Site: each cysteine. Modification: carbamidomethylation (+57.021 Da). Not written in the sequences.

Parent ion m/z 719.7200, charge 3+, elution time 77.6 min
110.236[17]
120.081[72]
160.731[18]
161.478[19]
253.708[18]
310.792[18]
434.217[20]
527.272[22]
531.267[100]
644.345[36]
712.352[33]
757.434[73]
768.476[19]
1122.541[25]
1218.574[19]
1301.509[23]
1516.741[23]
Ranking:
* RPACGGLPMLSFLILPMQR - 90%
Mods: only the fixed ones
Theoretical neutral mass: 2156.1421 Da
Error: -1.8 ppm
Intensity explained: 69%
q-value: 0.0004
Protein match: Rho guanine nucleotide exchange factor 16 (ARHGEF16, Q5VV41)
Taxon: Homo sapiens
Measured neutral mass: 2156.138 Da
Residues whose order the peaks leave open: R1-L7, P8-L10, S11-L13, M17-R19
Peak assignments: 120.081 Imm-F | 434.217 y3 | 527.272 b10^2+ | 531.267 y4 | 644.345 y5 | 712.352 b7 | 757.434 y6 | 1122.541 b11-H2O

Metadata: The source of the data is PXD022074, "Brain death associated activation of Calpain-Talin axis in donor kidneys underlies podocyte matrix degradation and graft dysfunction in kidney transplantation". The sample under study is from Homo sapiens. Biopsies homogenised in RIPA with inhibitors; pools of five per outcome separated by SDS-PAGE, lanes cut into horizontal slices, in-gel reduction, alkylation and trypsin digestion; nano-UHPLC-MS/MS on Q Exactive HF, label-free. Sample conditions: run type: fraction series; material: kidney cortex biopsy, pooled; fraction: gel slice 09. Digested with trypsin. Instrument used: Q Exactive HF.